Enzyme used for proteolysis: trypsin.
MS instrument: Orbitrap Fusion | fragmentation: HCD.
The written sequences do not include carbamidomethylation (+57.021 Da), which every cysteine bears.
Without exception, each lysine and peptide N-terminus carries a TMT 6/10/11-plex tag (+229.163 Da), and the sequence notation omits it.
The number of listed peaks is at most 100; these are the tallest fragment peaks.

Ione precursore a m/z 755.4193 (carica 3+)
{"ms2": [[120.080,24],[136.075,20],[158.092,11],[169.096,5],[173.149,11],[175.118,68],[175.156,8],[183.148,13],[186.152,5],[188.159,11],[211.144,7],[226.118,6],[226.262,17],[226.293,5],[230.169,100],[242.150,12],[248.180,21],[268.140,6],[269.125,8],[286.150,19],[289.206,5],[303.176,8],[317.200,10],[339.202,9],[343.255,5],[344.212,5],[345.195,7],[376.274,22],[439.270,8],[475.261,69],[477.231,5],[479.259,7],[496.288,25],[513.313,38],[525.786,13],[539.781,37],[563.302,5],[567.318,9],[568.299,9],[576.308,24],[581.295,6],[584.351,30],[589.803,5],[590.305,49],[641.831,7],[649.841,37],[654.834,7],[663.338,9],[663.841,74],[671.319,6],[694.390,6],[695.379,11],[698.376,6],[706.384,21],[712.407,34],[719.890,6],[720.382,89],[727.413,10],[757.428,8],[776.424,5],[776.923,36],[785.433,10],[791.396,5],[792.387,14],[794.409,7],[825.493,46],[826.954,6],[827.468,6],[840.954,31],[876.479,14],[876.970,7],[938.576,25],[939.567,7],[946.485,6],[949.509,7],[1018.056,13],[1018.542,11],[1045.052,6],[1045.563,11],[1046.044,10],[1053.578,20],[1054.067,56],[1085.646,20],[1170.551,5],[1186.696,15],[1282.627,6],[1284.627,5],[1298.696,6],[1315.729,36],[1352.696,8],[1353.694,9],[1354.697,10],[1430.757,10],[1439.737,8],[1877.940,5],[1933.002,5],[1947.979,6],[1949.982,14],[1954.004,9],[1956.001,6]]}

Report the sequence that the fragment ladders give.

Precursor neutral mass is 2263.236 Da (m/z 755.4193, charge state 3+).

y series, C-terminal residue first, counted from water plus a proton (19.018):
y1 175.118: +156.100 = R
y2 303.176: +128.058 = Q
y4 513.313: +210.137 = possibly L/I + P
y5 584.351: +71.038 = A
y6 712.407: +128.056 = Q
y7 825.493: +113.086 = L/I
y8 938.576: +113.083 = L/I
y9 1085.646: +147.070 = F
y10 1186.696: +101.050 = T
y11 1315.729: +129.033 = E
y12 1430.757: +115.028 = D
Last y ion to MH+: 833.49 = unidentified residues

b-ion series, N-terminus onward, starting at 1.007 (a proton):
b1 317.200: +316.193 = S with the terminal +229.16
b2 477.231: +160.031 = C(+57.02)
b4 949.509: +472.278 = possibly D + K(+229.16)

Joining the ladders at b 477.231 and y 1430.757: 357.26 = K(+229.16)

Together the steps give SCKDETFLLQA[210.137 Da]QR, with each open stretch written as its mass. L stands for leucine or isoleucine, which have the same mass.

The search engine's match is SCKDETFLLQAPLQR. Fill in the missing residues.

Gap 210.137 -> PL (210.137)
The peptide's calculated mass is 2263.240 Da.

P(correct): 99%
Peak labels:
120.08	imm(F)
158.09	y_1-17
169.10	int AP
175.12	y_1
183.15	int PL-28
211.14	int PL
230.17	intact tag
242.15	int LQ
286.15	y_2-17
289.21	a_1
303.18	y_2
317.20	b_1
339.20	int PLQ
475.26	b_4(2+)
477.23	b_2
496.29	y_4-17
513.31	y_4
539.78	b_5(2+)
567.32	y_5-17
581.30	b_6-18(2+)
584.35	y_5
590.31	b_6(2+)
654.83	b_7-18(2+)
663.84	b_7(2+)
695.38	y_6-17
712.41	y_6
720.38	b_8(2+)
776.92	b_9(2+)
825.49	y_7
840.95	b_10(2+)
876.48	b_11(2+)
938.58	y_8
949.51	b_4
1045.56	b_14(2+)
1085.65	y_9
1186.70	y_10
1298.70	y_11-17
1315.73	y_11
1430.76	y_12